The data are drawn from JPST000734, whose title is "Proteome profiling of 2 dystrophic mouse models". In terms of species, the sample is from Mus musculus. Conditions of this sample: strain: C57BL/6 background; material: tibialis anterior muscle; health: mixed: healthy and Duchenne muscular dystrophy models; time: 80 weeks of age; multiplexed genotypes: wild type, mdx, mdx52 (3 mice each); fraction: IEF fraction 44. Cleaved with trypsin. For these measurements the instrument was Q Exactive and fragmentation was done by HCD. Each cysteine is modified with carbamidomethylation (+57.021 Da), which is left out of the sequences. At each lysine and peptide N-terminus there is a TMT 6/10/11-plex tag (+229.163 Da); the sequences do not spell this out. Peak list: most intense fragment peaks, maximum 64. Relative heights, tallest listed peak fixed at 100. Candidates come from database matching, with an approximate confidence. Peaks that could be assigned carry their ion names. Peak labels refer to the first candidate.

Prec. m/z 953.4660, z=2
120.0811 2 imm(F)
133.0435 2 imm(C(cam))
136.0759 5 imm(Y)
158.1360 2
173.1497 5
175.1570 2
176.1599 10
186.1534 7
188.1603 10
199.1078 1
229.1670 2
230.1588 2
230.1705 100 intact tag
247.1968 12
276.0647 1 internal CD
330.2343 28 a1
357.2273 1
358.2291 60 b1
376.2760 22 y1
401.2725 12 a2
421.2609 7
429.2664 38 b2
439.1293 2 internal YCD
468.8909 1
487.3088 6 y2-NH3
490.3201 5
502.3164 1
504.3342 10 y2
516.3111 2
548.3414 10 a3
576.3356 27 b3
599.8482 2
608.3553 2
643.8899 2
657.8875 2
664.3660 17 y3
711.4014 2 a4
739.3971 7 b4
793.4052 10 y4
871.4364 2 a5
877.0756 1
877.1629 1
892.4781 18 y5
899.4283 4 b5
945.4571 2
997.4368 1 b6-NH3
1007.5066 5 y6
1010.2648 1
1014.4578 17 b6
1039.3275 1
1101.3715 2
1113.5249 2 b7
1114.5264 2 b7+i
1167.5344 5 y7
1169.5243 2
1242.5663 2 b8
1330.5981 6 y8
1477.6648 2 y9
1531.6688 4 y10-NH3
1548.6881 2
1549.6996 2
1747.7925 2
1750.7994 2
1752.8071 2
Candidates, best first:
* QAFYCDVECQK | secure
Chemical formula: C77[13C]8H130N18[15N]2O25S2
Calculated monoisotopic mass: 1904.9167 Da
Precursor mass error: +0.4 ppm
Matched intensity: 81%
Bonds covered: 10 of 10
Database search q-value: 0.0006
From protein: N-lysine methyltransferase SMYD2 (Smyd2, Q8R5A0)
Location: 70-80
Taxon: Mus musculus
Stretches of unproven order: none